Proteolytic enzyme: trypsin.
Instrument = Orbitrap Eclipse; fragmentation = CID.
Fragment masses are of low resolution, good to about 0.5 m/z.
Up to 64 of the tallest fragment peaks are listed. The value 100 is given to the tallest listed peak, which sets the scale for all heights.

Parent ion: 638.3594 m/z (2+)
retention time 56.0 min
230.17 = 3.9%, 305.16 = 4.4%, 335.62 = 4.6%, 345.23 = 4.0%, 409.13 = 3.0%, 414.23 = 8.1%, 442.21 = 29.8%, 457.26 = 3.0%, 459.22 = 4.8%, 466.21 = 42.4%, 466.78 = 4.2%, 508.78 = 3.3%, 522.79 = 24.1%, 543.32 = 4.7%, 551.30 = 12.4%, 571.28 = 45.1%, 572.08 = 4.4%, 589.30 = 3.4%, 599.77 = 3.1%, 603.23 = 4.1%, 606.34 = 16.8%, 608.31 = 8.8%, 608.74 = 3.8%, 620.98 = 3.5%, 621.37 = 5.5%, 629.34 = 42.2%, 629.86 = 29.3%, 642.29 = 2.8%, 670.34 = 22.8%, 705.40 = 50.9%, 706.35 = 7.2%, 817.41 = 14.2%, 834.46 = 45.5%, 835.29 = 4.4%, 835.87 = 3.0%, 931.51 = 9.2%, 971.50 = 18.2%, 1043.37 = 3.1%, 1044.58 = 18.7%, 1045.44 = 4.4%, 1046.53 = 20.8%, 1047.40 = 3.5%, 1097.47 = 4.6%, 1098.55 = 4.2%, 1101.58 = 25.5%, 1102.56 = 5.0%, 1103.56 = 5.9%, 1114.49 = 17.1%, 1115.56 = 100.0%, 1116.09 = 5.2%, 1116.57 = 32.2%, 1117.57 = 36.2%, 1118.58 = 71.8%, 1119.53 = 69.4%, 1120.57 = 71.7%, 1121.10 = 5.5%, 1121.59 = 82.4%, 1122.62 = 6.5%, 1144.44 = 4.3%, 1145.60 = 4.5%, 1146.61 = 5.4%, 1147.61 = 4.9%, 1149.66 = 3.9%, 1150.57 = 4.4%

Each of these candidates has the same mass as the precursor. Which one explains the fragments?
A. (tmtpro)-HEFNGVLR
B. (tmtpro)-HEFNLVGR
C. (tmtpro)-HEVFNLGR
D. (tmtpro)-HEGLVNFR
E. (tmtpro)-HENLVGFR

C, that is, (tmtpro)-HEVFNLGR. A count of matched b and y ions gives 6 for A, 8 for B, 17 for C, 6 for D and 6 for E.

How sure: confident, 99%
Assignments: y4(2+) = 230.17, y3 = 345.23, a1 = 414.23, b1 or y4-NH3 = 442.21, y4 = 459.22, b5(2+) = 466.21, b6(2+) = 522.79, a2 = 543.32, b7(2+) = 551.30, b2 = 571.28, b2+i = 572.08, y5-NH3 = 589.30, y5 = 606.34, precursor-H2O(2+) = 629.34, a3 = 642.29, b3 = 670.34, y6 = 705.40, y6+i = 706.35, b4 = 817.41, y7 = 834.46, y7+i = 835.29, b5 = 931.51, b6 = 1044.58, b6+i = 1045.44, b7 = 1101.58, b7+i = 1102.56